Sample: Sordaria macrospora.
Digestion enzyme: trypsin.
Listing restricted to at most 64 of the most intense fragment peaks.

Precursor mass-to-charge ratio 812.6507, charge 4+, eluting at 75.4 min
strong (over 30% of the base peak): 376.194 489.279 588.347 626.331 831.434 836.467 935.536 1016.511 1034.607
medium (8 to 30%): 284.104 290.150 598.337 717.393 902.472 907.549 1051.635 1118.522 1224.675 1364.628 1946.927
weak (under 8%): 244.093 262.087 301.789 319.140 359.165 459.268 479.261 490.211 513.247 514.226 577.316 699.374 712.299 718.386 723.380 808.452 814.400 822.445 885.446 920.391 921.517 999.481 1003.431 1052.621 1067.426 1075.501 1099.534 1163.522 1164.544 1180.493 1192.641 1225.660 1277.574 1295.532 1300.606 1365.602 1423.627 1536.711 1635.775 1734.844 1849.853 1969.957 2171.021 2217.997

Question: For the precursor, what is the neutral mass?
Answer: 3246.574 Da, i.e. (m/z − 1.00728) × 4.

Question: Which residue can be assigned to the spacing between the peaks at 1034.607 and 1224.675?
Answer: Spacing 190.068 -> tryptophan (W) with oxidation to kynurenine, residue mass 190.074.

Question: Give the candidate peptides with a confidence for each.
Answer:
1. LLDHFPLVVW[+3.9949]QTGSGTQSNM[+15.9949]NANEVISNR, highly likely

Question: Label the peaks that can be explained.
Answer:
| m/z | ion |
|---|---|
| 935.536 | b8 |
| 376.194 | y3 |
| 1034.607 | b9 |
| 831.434 | y7 |
| 489.279 | y4 |
| 626.331 | b5 |
| 588.347 | y5 |
| 1016.511 | y9 |
| 836.467 | b7 |
| 902.472 | y8 |
| 717.393 | y6 |
| 598.337 | a5 |
| 1224.675 | b10 |
| 290.150 | int VW[+3.9949] |
| 1364.628 | y12 |
| 814.400 | y7-NH3 |
| 999.481 | y9-NH3 |
| 479.261 | b4 |
| 718.386 | b12-H2O++ |
| 319.140 | int W[+3.9949]Q |
| 359.165 | y3-NH3 |
| 459.268 | b8-H2O++ |
| 723.380 | b6 |
| 244.093 | int NE |
| 513.247 | int LDHF |
| 699.374 | y6-H2O |
| 885.446 | y8-NH3 |
| 262.087 | int NM[+15.9949] |